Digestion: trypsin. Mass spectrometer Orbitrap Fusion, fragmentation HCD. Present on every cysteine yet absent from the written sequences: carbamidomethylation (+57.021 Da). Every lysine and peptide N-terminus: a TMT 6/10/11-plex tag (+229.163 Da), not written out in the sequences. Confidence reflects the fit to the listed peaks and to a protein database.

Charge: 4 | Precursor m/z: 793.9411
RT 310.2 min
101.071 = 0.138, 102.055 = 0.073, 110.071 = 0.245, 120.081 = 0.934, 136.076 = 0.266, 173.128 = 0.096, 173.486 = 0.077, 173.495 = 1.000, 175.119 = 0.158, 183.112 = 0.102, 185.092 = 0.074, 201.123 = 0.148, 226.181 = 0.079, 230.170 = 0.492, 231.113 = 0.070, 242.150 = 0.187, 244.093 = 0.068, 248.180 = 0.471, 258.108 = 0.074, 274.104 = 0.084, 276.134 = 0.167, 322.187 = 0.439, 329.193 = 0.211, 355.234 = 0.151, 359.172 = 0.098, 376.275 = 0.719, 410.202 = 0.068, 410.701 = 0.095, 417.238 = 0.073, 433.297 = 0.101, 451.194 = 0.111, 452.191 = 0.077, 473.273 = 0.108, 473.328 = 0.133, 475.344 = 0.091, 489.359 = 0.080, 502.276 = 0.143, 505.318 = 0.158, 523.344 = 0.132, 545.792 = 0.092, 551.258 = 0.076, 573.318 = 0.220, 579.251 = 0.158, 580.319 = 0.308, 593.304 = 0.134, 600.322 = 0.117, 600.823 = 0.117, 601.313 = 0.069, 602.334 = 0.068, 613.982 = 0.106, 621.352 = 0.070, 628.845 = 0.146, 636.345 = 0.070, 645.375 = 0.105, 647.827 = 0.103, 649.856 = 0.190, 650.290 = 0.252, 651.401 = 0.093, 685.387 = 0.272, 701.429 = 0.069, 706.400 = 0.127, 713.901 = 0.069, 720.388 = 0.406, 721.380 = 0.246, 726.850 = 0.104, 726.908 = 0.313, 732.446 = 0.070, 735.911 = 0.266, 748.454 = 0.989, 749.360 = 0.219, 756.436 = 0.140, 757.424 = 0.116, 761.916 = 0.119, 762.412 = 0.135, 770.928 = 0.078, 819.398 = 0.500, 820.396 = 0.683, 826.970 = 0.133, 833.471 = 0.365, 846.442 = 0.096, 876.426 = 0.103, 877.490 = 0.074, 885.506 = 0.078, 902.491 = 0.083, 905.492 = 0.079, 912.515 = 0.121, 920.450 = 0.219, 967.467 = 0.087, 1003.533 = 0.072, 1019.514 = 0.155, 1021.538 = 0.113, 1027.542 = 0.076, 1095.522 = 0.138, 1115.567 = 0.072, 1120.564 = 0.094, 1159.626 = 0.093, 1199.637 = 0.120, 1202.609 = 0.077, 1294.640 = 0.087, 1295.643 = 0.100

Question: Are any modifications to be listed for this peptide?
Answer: No reportable modification.

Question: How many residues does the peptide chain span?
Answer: Its length is 26 residues.

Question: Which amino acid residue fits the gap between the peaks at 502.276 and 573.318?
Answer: Observed difference: 71.042. Matching residue: alanine (A). Residue mass: 71.037.

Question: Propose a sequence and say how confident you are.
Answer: QSGAFLSTSEGLILQLVGDAAHPQFK
Chance of being right: 99%

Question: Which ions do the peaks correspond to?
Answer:
101.071: immonium Q
102.055: immonium E
110.071: immonium H
120.081: immonium F
230.170: tag ion
244.093: internal GDA
258.108: internal DAA
274.104: internal SEG
276.134: internal GAF
355.234: internal ILQ
376.275: y1
502.276: b3
523.344: y2
573.318: b4
600.322: y9²⁺
600.823: y9²⁺+i
649.856: y10²⁺
651.401: y3
706.400: y11²⁺
720.388: b5
748.454: y4
761.916: y12-NH3²⁺
762.412: y12-NH3²⁺+i
826.970: y13²⁺
833.471: b6
885.506: y5
902.491: b7-H2O
1003.533: b8-H2O
1199.637: y9
1294.640: b11
1295.643: b11+i